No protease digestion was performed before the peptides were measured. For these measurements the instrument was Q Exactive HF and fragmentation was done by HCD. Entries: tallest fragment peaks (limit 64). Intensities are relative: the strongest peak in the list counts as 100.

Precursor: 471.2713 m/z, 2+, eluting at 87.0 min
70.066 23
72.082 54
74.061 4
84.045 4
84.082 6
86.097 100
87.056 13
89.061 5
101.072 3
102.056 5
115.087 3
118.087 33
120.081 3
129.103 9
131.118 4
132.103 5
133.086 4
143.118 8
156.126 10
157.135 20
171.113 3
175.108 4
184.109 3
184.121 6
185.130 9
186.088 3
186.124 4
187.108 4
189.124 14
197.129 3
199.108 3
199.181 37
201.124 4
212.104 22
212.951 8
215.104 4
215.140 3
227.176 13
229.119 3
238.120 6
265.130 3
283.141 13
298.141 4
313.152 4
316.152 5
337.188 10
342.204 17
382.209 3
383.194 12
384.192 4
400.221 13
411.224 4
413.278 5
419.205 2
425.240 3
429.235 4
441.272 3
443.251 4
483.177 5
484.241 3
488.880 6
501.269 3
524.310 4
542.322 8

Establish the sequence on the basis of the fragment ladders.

The 2+ precursor at m/z 471.2713 corresponds to a neutral mass of 940.528 Da.

For the y series, read from the C-terminus and start from water plus a proton (19.018):
y1 118.087: +99.069 = V
y2 189.124: +71.037 = A
y4 400.221: +211.097 = a gap that could be N + P
y5 501.269: +101.048 = T
Intact peptide (MH+) less the final y ion: 440.27 = a stretch of undetermined residues

b ladder (N-terminus first), start = proton (1.007):
b2 227.176: +226.169 = a gap consistent with L/I + L/I
b3 342.204: +115.028 = D
b4 441.272: +99.068 = V
b5 542.322: +101.050 = T

So far the sequence reads (226.169 Da)DVT(211.097 Da)AV, with masses in place of the unread parts.

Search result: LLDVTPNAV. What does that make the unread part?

- LL: calculated 226.168, observed 226.169
- PN: calculated 211.096, observed 211.097
Its calculated mass is 940.523 Da, and the precursor gives 940.528.

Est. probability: 99%
What each peak is: 70.066: Imm-P, 72.082: Imm-V, 74.061: Imm-T, 86.097: Imm-L/I, 87.056: Imm-N, 118.087: y1, 171.113: y2-H2O, 184.109: PN-CO internal, 186.088: NA internal, 187.108: DV-CO internal, 189.124: y2, 199.108: TP internal, 199.181: a2, 201.124: VT internal, 212.104: PN internal, 215.104: DV internal, 227.176: b2, 229.119: LD internal, 283.141: PNA internal, 298.141: DVT-H2O internal, 313.152: TPN internal, 316.152: DVT internal, 342.204: b3, 382.209: y4-H2O, 383.194: y4-NH3, 384.192: TPNA internal, 400.221: y4, 413.278: a4, 429.235: LDVT internal, 441.272: b4, 484.241: y5-NH3, 501.269: y5, 524.310: b5-H2O, 542.322: b5